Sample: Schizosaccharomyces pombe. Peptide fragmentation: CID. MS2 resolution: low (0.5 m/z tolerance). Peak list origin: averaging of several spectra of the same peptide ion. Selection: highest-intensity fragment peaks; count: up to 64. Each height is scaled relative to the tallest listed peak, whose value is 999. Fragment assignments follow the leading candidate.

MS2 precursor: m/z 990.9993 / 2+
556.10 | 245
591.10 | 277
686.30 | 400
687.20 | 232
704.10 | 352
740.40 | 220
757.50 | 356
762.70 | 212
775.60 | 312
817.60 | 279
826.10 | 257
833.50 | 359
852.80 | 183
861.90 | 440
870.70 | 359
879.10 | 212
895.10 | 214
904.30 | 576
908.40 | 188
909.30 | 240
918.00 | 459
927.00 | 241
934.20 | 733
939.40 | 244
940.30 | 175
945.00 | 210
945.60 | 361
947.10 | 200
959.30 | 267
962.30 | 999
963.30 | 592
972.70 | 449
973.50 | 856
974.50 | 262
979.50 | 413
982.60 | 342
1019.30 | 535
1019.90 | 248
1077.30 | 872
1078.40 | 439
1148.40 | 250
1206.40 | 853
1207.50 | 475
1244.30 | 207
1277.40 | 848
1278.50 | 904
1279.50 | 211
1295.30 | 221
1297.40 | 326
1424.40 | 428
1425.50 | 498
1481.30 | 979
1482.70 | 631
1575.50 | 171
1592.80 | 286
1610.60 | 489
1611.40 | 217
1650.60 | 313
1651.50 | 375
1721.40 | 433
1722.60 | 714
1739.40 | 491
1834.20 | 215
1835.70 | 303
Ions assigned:
686.30 y6
833.50 y7 +F
962.30 y8 +E
1077.30 y9 +D
1206.40 y10 +E
1277.40 y11 +A
1424.40 y12 +F
1481.30 y13 +G
1610.60 y14 +E
1739.40 y15 +E
934.20 y16^2 +K
704.10 b6
904.30 b8 +AE
1019.30 b9 +D
1148.40 b10 +E
1295.30 b11 +F
1650.60 b14 +NQL
1721.40 b15 +A
982.60 prec-17^2
963.30 y8 M+1
1078.40 y9 M+1
1207.50 y10 M+1
1611.40 y14 M+1
1651.50 b14 M+1
Top hit: IKEEGFAEDEFNQLALK (confidence 99%)
Calculated mass: 1979.9840 Da
Intensity explained: 49%
From protein: Uncharacterized membrane protein C757.15 (SPCC757.15, C6Y4C7)
Residues: 53-69
Protein's organism: Schizosaccharomyces pombe
Residues the ladder does not order: N12-L14, L16-K17